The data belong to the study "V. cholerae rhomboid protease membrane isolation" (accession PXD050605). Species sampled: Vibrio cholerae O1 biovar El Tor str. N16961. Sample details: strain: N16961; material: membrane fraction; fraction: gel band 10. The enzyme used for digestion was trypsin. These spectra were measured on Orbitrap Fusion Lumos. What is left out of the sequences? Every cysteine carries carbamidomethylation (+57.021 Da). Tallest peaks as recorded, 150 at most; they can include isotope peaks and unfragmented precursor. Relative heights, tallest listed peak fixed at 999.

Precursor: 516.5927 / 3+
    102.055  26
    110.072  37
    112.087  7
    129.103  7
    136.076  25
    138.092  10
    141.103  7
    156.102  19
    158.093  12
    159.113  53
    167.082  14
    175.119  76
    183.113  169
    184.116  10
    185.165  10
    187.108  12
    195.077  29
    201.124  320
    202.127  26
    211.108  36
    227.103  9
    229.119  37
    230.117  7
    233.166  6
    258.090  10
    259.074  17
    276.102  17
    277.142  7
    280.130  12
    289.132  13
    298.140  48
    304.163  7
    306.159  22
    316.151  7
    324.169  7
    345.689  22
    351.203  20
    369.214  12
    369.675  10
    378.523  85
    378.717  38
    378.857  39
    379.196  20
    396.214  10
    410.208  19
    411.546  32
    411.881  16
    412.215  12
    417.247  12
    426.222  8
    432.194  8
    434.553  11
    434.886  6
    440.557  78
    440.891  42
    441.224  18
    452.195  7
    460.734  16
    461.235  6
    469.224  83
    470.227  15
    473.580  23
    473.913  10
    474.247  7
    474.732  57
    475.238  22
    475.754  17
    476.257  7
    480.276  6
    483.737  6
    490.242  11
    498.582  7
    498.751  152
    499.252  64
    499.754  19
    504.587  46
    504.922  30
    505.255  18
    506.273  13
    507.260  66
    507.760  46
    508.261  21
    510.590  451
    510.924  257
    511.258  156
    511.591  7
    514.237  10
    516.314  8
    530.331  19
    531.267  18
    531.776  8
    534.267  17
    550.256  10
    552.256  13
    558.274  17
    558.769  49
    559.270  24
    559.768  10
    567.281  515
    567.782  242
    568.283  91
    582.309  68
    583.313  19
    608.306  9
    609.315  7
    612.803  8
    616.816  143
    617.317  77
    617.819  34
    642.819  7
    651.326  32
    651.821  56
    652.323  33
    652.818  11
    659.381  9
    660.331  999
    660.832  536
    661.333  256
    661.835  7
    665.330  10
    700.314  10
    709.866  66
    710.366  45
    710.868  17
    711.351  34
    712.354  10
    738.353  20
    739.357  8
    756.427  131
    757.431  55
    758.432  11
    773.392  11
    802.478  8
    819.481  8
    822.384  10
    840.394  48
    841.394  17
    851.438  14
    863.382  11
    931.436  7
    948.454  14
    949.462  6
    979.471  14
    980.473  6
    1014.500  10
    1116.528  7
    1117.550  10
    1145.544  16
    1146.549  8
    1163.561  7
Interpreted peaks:
  175.119 y1
  306.159 y2
  469.224 y3
  582.309 y4
  711.351 y5
  840.394 y6
  498.751 y7^2+
  567.281 y8^2+
  616.816 y9^2+
  411.546 y9^3+
  660.331 y10^2+
  440.557 y10^3+
  709.866 y11^2+
  473.580 y11^3+
  229.119 b2
  316.151 b3
  483.737 b8^2+
  158.093 y1-NH3
  289.132 y2-NH3
  452.195 y3-NH3
  822.384 y6-H2O
  979.471 y7-NH3
  490.242 y7-NH3^2+
  1116.528 y8-NH3
  558.274 y8-H2O^2+
  558.769 y8-NH3^2+
  608.306 y9-NH3^2+
  651.326 y10-H2O^2+
  651.821 y10-NH3^2+
  211.108 b2-H2O
  298.140 b3-H2O
  534.267 b5-H2O
  345.689 b6-H2O^2+
  410.208 b7-H2O^2+
  948.454 b8-H2O
  474.732 b8-H2O^2+
  612.803 b10-H2O^2+
  102.055 a1
  201.124 a2
  510.590 prec-H2O^3+
  159.113 internal VS-CO
  187.108 internal VS
  324.169 internal SVH
  552.256 internal HREE
  110.072 imm H
  112.087 imm R-NH3
  136.076 imm Y
  202.127 a2 iso1
  411.881 y9^3+ iso1
  412.215 y9^3+ iso2
  440.891 y10^3+ iso1
  441.224 y10^3+ iso2
  470.227 y3 iso1
  473.913 y11^3+ iso1
  474.247 y11^3+ iso2
  475.238 b8-H2O^2+ iso1
  499.252 y7^2+ iso1
  499.754 y7^2+ iso2
  510.924 prec-H2O^3+ iso1
  511.258 prec-H2O^3+ iso2
  511.591 prec-H2O^3+ iso3
  559.270 y8-NH3^2+ iso1
  559.768 y8-NH3^2+ iso2
  567.782 y8^2+ iso1
  568.283 y8^2+ iso2
  583.313 y4 iso1
  617.317 y9^2+ iso1
  617.819 y9^2+ iso2
  652.323 y10-NH3^2+ iso1
  652.818 y10-NH3^2+ iso2
  660.832 y10^2+ iso1
  661.333 y10^2+ iso2
  661.835 y10^2+ iso3
  710.366 y11^2+ iso1
  710.868 y11^2+ iso2
  712.354 y5 iso1
  841.394 y6 iso1
  949.462 b8-H2O iso1
  980.473 y7-NH3 iso1
Leading candidate: EVSVHREEIYMR
Confidence in the match: confident
Theoretical neutral mass: 1546.7562 Da; Precursor mass error: +0.0 ppm; Cleavages seen: 11 of 11; From protein: Translational regulator CsrA (csrA, Q9KUH3); Residues: 39-50; Organism: Vibrio cholerae; Observed mass: 1546.756 Da